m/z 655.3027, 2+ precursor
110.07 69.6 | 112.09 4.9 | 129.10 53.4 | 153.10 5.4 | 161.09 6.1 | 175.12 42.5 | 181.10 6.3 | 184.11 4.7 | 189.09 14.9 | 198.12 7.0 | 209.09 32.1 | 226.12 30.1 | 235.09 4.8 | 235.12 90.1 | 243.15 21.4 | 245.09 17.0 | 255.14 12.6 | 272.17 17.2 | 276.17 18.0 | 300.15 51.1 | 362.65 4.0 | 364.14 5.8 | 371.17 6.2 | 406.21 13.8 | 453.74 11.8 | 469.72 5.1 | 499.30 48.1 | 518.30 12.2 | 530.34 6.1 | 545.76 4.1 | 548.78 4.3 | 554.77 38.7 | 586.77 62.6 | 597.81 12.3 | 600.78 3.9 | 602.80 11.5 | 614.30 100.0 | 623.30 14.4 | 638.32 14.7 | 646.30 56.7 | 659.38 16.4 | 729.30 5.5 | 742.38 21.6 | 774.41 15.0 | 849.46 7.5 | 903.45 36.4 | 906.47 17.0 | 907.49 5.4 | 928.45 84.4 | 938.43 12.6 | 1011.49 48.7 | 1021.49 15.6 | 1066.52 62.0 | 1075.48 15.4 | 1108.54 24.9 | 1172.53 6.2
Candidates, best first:
1. HPM(ox)GEGADLNPR - 0.99
PTMs: oxidation on M3
Elemental formula: C53H84N18O19S
Theoretical neutral mass: 1308.5881 Da
Precursor mass error: +2.1 ppm
Share of listed intensity explained: 50%
Taxon: Frankia alni
Observed mass: 1308.591 Da
Stretches of unproven order: G4-E5, G6-D8, L9-N10
Marked peaks:
* 235.12 = b2
* 928.45 = y9
* 110.07 = Imm-H
* 586.77 = y11++
* 646.30 = precursor-H2O++
* 1011.49 = y10-CH4SO
* 499.30 = y4
* 175.12 = y1
* 554.77 = y11-CH4SO++
* 1108.54 = y11-CH4SO
* 742.38 = y7
* 272.17 = y2
* 1075.48 = y10
* 623.30 = precursor-CH4SO++
* 255.14 = y2-NH3
* 1172.53 = y11
* 364.14 = b3-H2O
* 112.09 = Imm-R-NH3

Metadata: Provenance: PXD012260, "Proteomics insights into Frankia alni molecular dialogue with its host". Organism(s): Frankia alni ACN14a. Experimental condition: strain: ACN14a. The digest was prepared with trypsin. The instrument in this experiment was Q Exactive.